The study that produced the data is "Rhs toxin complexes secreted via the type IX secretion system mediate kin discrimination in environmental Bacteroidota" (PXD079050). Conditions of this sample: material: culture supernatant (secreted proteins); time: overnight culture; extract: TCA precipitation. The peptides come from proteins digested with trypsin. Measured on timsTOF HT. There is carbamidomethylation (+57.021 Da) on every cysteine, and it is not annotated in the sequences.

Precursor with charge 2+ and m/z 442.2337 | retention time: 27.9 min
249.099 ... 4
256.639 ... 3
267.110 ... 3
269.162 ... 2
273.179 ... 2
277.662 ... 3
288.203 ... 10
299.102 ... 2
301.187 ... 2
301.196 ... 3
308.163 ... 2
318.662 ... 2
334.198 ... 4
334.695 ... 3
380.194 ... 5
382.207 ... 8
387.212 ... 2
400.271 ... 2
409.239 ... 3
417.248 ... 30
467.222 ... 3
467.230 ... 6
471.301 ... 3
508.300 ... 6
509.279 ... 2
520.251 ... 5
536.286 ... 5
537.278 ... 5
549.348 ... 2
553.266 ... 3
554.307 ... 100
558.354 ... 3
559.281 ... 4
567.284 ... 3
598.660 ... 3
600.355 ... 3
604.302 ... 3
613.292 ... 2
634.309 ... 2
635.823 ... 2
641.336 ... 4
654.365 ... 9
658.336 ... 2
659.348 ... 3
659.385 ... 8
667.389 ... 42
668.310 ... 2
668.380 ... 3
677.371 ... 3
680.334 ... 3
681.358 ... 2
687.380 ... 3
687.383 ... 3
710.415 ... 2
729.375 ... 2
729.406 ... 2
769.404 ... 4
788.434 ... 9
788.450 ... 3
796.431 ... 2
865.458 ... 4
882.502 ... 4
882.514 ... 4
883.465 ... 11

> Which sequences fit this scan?
SEIHELR - firm

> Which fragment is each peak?
554.31: y4+, 667.39: y5+, 417.25: y3+, 883.47: prec+, 288.20: y2+, 380.19: internal-EIH, 537.28: y4-NH3+, 334.20: y5++, 249.10: internal-HE-H2O, 267.11: internal-HE, 467.22: b4+, 796.43: y6+

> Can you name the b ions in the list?
b4.

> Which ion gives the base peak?
m/z 554.307: y4+, the last 4 residues (HELR), charge 1+.

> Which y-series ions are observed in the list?
y2, y3, y4, y5 and y6.

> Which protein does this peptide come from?
Phosphoribosylamine--glycine ligase (purD, A0A3M7LCL0), residues 47 to 53.